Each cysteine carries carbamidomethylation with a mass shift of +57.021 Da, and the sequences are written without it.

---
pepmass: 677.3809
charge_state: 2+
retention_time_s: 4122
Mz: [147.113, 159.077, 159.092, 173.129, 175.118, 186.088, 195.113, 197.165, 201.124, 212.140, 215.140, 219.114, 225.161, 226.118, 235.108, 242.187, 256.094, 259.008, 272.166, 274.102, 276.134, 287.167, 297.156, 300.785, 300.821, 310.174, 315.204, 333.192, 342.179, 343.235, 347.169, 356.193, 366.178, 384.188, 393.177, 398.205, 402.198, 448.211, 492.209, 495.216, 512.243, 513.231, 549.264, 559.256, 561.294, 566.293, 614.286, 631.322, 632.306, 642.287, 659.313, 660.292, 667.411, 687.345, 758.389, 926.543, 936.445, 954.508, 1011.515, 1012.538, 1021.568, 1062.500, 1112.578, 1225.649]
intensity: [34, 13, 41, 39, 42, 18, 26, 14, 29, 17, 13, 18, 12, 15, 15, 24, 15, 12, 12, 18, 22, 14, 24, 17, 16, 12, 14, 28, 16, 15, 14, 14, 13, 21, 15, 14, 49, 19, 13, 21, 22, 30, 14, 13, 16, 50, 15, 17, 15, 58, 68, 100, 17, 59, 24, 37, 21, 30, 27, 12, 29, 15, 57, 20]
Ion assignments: 147.113 = y1+; 333.192 = y2+; 687.345 = y5+; 758.389 = y6+; 954.508 = y8+; 1011.515 = y9+; 1112.578 = y10+; 1225.649 = y11+; 242.187 = b2+; 343.235 = b3+; 667.411 = b7+; 1021.568 = b10+; 225.161 = b2-NH3+; 297.156 = internal-APQ; 159.092 = imm(W)
Sequence: KLTGPVAPQEWK - 99%
Precursor mass error: +1.5 ppm
Backbone bonds with an ion: 8 of 11
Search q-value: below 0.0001
Species: Rattus norvegicus
Measured neutral mass: 1352.747 Da

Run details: The sample under study is from Rattus norvegicus. Conditions of this sample: strain: Sprague-Dawley; material: liver; treatment: disulfiram; dose: 100 mg/kg body weight; medium: standard diet; time: 12 weeks. The enzyme used for digestion was trypsin. The peptide ions were fragmented by HCD; the mass spectrometer was Q Exactive.